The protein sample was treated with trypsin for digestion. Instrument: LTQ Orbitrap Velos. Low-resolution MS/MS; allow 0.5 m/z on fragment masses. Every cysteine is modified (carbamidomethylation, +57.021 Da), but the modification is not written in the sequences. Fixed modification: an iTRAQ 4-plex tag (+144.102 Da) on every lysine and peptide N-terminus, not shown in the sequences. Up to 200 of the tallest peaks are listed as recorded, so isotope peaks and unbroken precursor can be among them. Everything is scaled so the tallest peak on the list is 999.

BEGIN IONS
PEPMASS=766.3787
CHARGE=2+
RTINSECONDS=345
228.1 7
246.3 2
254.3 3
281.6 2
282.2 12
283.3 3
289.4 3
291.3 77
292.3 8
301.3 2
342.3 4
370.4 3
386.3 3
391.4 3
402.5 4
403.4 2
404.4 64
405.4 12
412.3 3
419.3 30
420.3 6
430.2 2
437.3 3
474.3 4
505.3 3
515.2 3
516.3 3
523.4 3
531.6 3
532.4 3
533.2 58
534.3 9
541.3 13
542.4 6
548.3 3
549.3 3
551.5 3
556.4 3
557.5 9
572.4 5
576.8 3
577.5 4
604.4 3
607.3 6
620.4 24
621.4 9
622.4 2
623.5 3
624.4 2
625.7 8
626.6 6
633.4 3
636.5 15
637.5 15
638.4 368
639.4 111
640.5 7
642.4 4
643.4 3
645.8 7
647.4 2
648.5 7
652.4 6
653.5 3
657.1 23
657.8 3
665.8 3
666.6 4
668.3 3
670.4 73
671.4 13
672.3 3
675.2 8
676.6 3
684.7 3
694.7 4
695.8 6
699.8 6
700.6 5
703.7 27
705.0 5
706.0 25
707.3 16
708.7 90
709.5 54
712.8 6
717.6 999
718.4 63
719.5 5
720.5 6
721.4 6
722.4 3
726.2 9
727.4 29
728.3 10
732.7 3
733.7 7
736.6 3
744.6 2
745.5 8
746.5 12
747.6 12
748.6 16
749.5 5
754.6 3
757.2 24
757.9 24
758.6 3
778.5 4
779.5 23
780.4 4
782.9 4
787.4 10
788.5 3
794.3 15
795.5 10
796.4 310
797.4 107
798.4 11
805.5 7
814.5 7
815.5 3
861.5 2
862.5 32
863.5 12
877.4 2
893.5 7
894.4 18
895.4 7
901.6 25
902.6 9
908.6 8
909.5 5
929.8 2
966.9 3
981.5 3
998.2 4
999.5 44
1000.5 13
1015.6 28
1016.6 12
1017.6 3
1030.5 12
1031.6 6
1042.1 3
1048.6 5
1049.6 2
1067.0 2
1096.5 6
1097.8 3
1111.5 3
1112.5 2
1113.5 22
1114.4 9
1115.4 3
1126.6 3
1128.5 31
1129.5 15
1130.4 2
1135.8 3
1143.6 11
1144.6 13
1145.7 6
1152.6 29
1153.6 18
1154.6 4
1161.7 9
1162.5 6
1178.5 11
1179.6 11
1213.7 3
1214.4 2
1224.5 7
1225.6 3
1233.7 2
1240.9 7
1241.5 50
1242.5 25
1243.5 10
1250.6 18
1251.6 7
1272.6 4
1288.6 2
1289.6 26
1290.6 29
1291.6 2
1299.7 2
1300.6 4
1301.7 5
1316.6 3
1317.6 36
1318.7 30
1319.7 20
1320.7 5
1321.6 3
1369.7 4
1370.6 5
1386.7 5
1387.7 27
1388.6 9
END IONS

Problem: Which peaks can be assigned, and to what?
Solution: y1 +K (291.3), y2 +L (404.4), y4 +PH (638.4), y6 +GS[Phospho] (862.5), y7 +H (999.5), y8 +N (1113.5), b2 +HH (419.3), b3 +N (533.2), b4 +H (670.4), b5 +G (727.4), b8 +S[Phospho]PH (1128.5), b9 +L (1241.5), y4-H2O (620.4), y7-H3PO4 (901.6), y8-H3PO4 (1015.6), y9-H3PO4 (1152.6), b6-H3PO4 (796.4), precursor-H3PO4 2+ (717.6), y2 isotope (405.4), b2 isotope (420.3), b3 isotope (534.3), y4-H2O isotope (621.4), y4 isotope (639.4), b4 isotope (671.4), b5 isotope (728.3), b6-H3PO4 isotope (797.4), y6 isotope (863.5), y7-H3PO4 isotope (902.6), y7 isotope (1000.5), y8-H3PO4 isotope (1016.6), y8 isotope (1114.4), b8 isotope (1129.5), y9-H3PO4 isotope (1153.6), b9 isotope (1242.5)

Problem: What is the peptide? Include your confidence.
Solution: HHNHGS[Phospho]PHLK
Assignment confidence: 99%
Other possibilities: none

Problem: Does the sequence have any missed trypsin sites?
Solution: No missed cleavages.

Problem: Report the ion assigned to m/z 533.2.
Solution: m/z 533.2 is b3: the first 3 residues (HHN), charge 1+.

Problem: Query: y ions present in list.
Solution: y1, y2, y4, y6, y7 and y8.